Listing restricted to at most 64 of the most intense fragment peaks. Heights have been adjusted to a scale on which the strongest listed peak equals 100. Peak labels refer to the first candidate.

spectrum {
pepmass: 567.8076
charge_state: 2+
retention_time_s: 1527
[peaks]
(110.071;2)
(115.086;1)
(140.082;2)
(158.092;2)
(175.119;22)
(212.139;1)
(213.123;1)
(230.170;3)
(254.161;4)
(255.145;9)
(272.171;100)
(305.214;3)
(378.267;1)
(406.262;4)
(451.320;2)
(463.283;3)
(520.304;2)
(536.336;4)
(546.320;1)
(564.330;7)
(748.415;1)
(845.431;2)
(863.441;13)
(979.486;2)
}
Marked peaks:
175.119 y1
272.171 y2
406.262 b1
463.283 b2
564.330 b3
748.415 b5
863.441 b6
158.092 y1-NH3
254.161 y2-H2O
255.145 y2-NH3
546.320 b3-H2O
845.431 b6-H2O
378.267 a1
536.336 a3
305.214 intact tag
Top candidate: [TMTpro]-TGTPSDPR
Match confidence: 99%
Other candidates: none found
Elemental formula: C41[13C]7H80N12[15N]2O17
Precursor mass error: +0.4 ppm
Explained intensity: 91%
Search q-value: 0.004
Neutral mass: 1133.601 Da
Order taken from the database: P4-S5

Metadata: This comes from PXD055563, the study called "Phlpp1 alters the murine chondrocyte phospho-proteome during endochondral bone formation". Organism of origin: Mus musculus. Conditions of this sample: material: chondrocytes; extract: total protein (unenriched); fraction: 04. Enzyme used for proteolysis: trypsin. The spectra were recorded on Orbitrap Fusion Lumos.